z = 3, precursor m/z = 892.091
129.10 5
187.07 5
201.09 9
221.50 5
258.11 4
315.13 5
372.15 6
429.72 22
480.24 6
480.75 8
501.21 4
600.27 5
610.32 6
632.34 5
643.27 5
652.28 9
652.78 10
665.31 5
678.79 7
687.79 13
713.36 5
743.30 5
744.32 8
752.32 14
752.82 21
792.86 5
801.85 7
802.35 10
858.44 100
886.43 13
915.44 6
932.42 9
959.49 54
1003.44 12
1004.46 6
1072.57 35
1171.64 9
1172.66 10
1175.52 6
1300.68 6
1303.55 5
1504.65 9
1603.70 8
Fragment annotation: 187.07 (int(AD)) | 201.09 (int(EA)) | 258.11 (int(EQ)) | 315.13 (int(GGEA)) | 429.72 (y7 2+) | 480.24 (y8 2+) | 600.27 (b6-H2O) | 632.34 (y5) | 643.27 (b15-H2O 2+) | 652.28 (b15 2+) | 652.78 (b15 2+ isotope) | 678.79 (b16-H2O 2+) | 687.79 (b16 2+) | 743.30 (b17-H2O 2+) | 752.32 (b17 2+) | 752.82 (b17 2+ isotope) | 801.85 (b18 2+) | 802.35 (b18 2+ isotope) | 858.44 (y7) | 959.49 (y8) | 1003.44 (b11) | 1072.57 (y9) | 1171.64 (y10) | 1172.66 (y10 isotope) | 1300.68 (y11) | 1303.55 (b15)
Sequences that fit: {"SKESADGGEAAGGGEAEVLTPEEQLSR": "90%"}
Molecular formula: C108H176N32O47; Calculated mass: 2673.2366 Da; Backbone bonds with an ion: 8 of 26; Protein match: Protein GrpE (grpE, A0A8S0VVF0); Position in protein: 91-117; Order not fixed by the main ion series: S1-A11, G12-E15, P21-E22, E23-R27

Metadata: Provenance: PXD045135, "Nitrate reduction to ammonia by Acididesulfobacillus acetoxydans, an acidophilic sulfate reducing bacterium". The sample material stems from Acididesulfobacillus acetoxydans. The sample: strain: DSM 29876; material: cells; medium: anoxic basal medium with glycerol and yeast extract; time: mid-exponential phase; treatment: nitrate as electron acceptor (20 mM nitrate). For digestion, trypsin was used. Fragmentation was carried out by HCD, with Orbitrap Exploris 480 as the instrument.